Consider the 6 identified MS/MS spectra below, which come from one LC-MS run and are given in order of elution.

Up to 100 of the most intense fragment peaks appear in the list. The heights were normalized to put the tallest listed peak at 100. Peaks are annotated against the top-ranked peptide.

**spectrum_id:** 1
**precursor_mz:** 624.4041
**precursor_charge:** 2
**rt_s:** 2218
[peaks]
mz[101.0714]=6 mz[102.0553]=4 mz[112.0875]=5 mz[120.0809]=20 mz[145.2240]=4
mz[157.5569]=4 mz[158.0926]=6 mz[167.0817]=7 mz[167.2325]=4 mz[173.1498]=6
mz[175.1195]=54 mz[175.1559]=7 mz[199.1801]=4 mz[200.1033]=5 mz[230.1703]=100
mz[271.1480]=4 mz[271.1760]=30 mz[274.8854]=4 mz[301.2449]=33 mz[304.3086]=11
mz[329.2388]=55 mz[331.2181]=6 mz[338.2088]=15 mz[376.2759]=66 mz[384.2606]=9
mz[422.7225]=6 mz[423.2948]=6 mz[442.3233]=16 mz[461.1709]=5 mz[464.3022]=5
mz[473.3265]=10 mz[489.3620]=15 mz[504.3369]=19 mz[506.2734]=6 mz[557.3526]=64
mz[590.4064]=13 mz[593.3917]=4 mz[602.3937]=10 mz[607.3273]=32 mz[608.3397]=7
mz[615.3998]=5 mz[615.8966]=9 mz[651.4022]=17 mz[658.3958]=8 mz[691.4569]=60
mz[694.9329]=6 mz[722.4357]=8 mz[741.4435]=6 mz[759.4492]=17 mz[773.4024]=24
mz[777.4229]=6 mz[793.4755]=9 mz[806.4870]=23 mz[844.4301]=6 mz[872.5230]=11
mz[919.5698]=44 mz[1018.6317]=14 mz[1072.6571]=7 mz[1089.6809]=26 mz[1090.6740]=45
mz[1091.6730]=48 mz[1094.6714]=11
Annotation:
- 230.1703: whole tag
- 301.2449: a1
- 329.2388: b1
- 376.2759: y1
- 442.3233: b2
- 489.3620: y2
- 557.3526: b3
- 590.4064: y3
- 615.3998: precursor-H2O^2+
- 615.8966: precursor-NH3^2+
- 658.3958: b4
- 691.4569: y4
- 741.4435: b5-H2O
- 759.4492: b5
- 806.4870: y5
- 872.5230: b6
- 919.5698: y6
What it could be:
1. (tmt)-VLDTTLK(tmt) (0.99)
Theoretical neutral mass: 1246.7902 Da | Explained intensity: 50% | Species: Rattus norvegicus

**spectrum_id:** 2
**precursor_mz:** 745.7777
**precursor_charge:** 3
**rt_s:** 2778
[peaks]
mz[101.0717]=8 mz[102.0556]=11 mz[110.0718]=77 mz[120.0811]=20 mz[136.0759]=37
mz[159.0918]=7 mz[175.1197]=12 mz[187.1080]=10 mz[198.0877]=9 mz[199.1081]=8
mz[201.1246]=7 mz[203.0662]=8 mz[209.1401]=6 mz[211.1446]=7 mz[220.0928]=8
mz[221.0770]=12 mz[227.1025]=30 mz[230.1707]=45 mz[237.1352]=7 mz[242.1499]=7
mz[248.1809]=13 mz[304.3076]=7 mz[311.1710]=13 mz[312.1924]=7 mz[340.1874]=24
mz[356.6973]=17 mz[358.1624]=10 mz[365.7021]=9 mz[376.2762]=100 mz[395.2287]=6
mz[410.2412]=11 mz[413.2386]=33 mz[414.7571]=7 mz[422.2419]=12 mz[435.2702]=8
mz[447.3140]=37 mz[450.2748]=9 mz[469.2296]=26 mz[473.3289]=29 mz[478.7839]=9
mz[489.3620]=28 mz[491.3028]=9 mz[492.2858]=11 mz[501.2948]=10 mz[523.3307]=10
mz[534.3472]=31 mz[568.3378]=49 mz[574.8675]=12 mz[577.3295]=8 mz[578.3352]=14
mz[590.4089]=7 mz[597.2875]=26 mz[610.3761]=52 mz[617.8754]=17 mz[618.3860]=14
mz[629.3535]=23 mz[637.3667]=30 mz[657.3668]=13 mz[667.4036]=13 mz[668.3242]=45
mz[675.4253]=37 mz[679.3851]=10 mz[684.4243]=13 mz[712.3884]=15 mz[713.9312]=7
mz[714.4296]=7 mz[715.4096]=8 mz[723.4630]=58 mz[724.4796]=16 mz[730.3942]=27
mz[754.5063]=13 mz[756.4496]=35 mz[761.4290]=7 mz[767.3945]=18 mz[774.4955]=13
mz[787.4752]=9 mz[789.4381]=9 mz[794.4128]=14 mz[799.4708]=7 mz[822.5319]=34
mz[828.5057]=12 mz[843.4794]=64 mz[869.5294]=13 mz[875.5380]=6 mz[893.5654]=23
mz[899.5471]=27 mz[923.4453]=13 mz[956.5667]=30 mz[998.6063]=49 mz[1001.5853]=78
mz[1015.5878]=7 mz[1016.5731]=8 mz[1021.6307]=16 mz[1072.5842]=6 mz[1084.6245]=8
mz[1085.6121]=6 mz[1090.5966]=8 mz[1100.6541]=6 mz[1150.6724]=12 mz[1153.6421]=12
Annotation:
- 101.0717: imm Q
- 102.0556: imm E
- 110.0718: imm H
- 230.1707: whole tag
- 242.1499: internal GLA
- 376.2762: y1
- 489.3620: y2
- 492.2858: y7-H2O^2+
- 501.2948: y7^2+
- 568.3378: b9^2+
- 590.4089: y3
- 617.8754: b10^2+
- 828.5057: b6
- 899.5471: b7
- 998.6063: b8
- 1001.5853: y7
- 1100.6541: y8
What it could be:
1. (tmt)-ISDLGLAVHVPEGQTIK(tmt) (0.99)
Theoretical neutral mass: 2234.3040 Da | Explained intensity: 28%
Likely co-fragmented peptide: (tmt)-NVDVVLEDSC(cam)TVGEIK(tmt)/3 at m/z 745.74, with y4 675.4253, b5 756.4496, y5 774.4955, b6 869.5294, y6 875.5380

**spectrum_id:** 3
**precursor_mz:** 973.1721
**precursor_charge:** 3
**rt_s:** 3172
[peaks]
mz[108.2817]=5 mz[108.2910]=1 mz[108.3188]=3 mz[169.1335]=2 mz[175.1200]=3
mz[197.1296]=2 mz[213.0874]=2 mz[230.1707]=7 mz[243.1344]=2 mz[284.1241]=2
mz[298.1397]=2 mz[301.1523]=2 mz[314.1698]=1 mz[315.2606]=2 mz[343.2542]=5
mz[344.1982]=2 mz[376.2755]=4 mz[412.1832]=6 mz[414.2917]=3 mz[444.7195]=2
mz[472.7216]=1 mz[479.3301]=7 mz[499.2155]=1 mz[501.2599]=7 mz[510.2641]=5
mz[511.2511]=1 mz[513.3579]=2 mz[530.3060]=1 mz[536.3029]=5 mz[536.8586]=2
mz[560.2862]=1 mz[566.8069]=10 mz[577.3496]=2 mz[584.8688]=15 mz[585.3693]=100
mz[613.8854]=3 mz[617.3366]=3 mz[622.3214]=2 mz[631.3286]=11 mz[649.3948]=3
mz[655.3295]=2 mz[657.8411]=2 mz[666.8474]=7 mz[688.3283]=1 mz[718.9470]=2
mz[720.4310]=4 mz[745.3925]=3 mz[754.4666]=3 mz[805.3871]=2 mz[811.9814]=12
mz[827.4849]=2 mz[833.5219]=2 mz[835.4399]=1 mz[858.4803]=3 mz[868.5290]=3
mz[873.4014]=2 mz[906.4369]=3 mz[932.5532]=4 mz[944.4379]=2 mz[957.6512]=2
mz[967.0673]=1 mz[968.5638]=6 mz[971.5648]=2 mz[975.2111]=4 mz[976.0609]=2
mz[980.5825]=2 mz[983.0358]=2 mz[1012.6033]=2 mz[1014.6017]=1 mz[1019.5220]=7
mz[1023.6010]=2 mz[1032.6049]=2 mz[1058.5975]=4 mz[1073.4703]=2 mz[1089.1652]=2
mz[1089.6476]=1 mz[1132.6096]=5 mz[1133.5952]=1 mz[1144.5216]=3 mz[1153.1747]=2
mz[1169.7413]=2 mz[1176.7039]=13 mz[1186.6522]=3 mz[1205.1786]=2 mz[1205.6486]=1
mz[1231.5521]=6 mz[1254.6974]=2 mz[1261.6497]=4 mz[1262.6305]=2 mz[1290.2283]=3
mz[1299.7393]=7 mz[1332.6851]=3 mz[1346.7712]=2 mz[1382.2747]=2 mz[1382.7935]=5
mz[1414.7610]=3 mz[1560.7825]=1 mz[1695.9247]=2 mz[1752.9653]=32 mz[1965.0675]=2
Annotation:
- 230.1707: whole tag
- 376.2755: y1
- 536.3029: y2
- 649.3948: y3
- 655.3295: b3
- 720.4310: y4
- 833.5219: y5
- 873.4014: b5
- 944.4379: b6
- 980.5825: y6
- 1073.4703: b7
- 1144.5216: b8
- 1176.7039: y8
- 1231.5521: b9
- 1262.6305: y21-NH3^2+
What it could be:
1. (tmt)-FYDM(ox)AAEASPDAQVPVFLALC(cam)K(tmt) (0.90)
Theoretical neutral mass: 2916.4807 Da | Explained intensity: 13%

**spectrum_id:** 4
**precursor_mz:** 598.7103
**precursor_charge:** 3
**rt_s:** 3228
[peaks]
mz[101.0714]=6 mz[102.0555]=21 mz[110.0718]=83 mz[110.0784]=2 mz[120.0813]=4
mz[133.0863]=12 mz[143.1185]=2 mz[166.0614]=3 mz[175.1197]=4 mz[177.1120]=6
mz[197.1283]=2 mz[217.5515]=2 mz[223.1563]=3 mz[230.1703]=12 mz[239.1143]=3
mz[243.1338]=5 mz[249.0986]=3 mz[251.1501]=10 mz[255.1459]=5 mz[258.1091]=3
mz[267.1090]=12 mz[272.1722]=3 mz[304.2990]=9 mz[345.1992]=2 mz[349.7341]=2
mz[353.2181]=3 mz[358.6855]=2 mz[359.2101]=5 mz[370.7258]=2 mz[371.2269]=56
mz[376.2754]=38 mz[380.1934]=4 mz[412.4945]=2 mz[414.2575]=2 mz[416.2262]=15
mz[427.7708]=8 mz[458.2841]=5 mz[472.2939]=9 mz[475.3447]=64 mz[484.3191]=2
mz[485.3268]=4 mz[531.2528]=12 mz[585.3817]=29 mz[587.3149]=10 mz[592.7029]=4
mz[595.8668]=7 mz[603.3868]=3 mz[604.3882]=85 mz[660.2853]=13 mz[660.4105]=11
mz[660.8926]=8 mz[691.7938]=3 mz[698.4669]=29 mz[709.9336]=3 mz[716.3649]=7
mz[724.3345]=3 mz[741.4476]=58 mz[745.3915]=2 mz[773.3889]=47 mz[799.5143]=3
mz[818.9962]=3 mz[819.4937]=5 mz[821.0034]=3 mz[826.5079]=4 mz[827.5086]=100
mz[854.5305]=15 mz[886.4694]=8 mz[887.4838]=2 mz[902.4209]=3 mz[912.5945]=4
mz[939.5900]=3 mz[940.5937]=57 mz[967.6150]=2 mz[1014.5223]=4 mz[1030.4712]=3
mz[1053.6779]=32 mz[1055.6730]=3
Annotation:
- 102.0555: imm E
- 110.0718: imm H
- 223.1563: internal LH-CO
- 230.1703: whole tag
- 239.1143: internal HE-CO
- 243.1338: internal LE
- 249.0986: internal HE-H2O
- 251.1501: internal LH
- 267.1090: internal HE
- 359.2101: b1
- 371.2269: y4^2+
- 376.2754: y1
- 380.1934: internal LHE
- 427.7708: y5^2+
- 472.2939: b2
- 475.3447: y2
- 585.3817: b3
- 592.7029: precursor-H2O^3+
- 595.8668: b8^2+
- 604.3882: y3
- 698.4669: b4
- 709.9336: b10^2+
- 741.4476: y4
- 799.5143: a5
- 827.5086: b5
- 854.5305: y5
- 912.5945: a6
- 940.5937: b6
- 967.6150: y6
- 1053.6779: b7
What it could be:
1. (tmt)-ELLLEILHEVK(tmt) (0.99)
Theoretical neutral mass: 1793.1068 Da | Explained intensity: 74% | Species: Rattus norvegicus

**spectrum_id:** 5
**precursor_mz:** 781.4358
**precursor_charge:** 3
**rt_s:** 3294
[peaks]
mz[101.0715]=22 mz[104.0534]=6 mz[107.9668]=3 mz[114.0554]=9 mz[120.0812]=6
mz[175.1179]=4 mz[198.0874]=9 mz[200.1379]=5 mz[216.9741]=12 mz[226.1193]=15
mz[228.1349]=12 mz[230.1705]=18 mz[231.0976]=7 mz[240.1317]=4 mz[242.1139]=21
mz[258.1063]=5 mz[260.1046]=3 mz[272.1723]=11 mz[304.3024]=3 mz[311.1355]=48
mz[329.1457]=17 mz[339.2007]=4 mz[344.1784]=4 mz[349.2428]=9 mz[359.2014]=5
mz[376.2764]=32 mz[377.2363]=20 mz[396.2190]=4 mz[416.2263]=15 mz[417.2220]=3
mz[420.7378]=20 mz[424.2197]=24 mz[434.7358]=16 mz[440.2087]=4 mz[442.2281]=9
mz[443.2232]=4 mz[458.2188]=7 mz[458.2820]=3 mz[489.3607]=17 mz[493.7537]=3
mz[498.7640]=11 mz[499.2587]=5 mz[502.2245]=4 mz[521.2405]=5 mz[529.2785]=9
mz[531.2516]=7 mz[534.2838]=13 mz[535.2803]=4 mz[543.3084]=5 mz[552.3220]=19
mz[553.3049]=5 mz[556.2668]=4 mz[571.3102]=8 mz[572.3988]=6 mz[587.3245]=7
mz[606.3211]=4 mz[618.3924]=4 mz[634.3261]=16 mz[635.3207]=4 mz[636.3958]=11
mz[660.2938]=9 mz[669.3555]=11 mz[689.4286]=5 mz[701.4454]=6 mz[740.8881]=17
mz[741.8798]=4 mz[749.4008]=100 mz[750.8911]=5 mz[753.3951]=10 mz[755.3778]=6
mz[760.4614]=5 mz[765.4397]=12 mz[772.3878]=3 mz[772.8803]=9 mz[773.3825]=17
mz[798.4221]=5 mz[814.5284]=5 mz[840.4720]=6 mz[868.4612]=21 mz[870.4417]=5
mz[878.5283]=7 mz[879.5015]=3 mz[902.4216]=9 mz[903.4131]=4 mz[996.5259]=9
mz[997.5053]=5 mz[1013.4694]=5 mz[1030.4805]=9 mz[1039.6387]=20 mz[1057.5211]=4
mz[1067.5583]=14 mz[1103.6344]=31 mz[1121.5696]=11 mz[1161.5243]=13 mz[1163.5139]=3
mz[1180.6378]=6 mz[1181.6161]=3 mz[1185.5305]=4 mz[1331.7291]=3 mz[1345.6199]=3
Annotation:
- 101.0715: imm Q
- 104.0534: imm M
- 114.0554: b1
- 230.1705: whole tag
- 242.1139: b2
- 311.1355: b3-H2O
- 329.1457: b3
- 339.2007: internal LPQ
- 376.2764: y1
- 424.2197: b4-H2O
- 442.2281: b4
- 443.2232: internal QSIN
- 489.3607: y2
- 552.3220: y7^2+
- 572.3988: y3-CH4SO
- 636.3958: y3
- 669.3555: b6
- 701.4454: y4-CH4SO
- 765.4397: y4
- 814.5284: y5-CH4SO
- 878.5283: y5
- 1039.6387: y7-CH4SO
- 1103.6344: y7
What it could be:
1. (ac)-AQSINITELNLPQLEM(ox)LK(tmt) (0.99)
Theoretical neutral mass: 2341.2766 Da | Explained intensity: 35%

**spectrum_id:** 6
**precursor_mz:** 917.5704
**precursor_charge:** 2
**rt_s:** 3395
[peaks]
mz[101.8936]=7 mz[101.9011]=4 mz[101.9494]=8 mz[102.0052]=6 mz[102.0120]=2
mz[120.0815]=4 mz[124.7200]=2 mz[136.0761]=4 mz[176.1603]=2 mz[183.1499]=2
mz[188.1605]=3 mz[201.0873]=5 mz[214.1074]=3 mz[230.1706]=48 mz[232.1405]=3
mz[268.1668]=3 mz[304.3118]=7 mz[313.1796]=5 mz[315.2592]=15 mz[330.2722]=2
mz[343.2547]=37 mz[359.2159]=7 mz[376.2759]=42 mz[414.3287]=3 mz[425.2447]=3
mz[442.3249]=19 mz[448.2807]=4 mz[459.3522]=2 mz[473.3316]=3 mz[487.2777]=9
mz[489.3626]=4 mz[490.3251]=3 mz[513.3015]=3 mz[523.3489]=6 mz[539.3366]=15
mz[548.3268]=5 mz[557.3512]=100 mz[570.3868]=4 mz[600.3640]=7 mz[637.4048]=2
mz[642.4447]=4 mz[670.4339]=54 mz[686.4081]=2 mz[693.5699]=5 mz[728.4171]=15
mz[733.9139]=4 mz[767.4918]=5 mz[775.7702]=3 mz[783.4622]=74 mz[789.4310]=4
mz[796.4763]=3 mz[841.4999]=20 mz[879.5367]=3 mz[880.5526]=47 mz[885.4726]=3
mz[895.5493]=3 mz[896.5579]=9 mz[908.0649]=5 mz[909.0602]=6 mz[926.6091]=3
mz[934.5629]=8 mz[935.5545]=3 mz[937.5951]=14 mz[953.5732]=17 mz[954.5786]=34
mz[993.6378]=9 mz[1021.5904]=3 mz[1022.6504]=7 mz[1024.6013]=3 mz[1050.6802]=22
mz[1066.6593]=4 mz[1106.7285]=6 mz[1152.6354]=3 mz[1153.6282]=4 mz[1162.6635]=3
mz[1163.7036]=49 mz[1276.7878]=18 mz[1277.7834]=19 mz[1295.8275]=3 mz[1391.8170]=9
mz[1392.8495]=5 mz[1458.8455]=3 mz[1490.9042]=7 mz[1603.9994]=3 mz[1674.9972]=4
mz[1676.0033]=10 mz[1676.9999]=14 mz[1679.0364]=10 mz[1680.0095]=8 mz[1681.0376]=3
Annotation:
- 120.0815: imm F
- 136.0761: imm Y
- 230.1706: whole tag
- 268.1668: internal PLG
- 315.2592: a1
- 343.2547: b1
- 376.2759: y1
- 414.3287: a2
- 442.3249: b2
- 539.3366: y2
- 557.3512: b3
- 642.4447: a4
- 670.4339: b4
- 686.4081: y3
- 767.4918: b5
- 783.4622: y4
- 896.5579: y5
- 908.0649: precursor-H2O^2+
- 937.5951: b7
- 953.5732: y6
- 1050.6802: b8
- 1066.6593: y7
- 1163.7036: y8
- 1276.7878: y9
- 1277.7834: y9 13C
- 1391.8170: y10
- 1490.9042: y11
What it could be:
1. (tmt)-LVDLPLGLPFYK(tmt) selected as M+1 (0.90)
Theoretical neutral mass: 1832.1217 Da | Explained intensity: 61%
Likely co-fragmented peptide: (tmt)-EQLQLLPLFFK(tmt)/2 at m/z 917.57, with y2 523.3489, b4 728.4171, b5 841.4999, y5 880.5526, b6 954.5786, y6 993.6378

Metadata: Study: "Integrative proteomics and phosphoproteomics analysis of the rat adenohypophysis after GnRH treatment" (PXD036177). Sampled organism(s): Rattus norvegicus. Sample conditions: material: adenohypophysis; multiplexed conditions: negative control and GnRH (gonadorelin) treated. Proteins were cut into peptides with trypsin. Fragmentation by HCD; spectra measured on Q Exactive HF.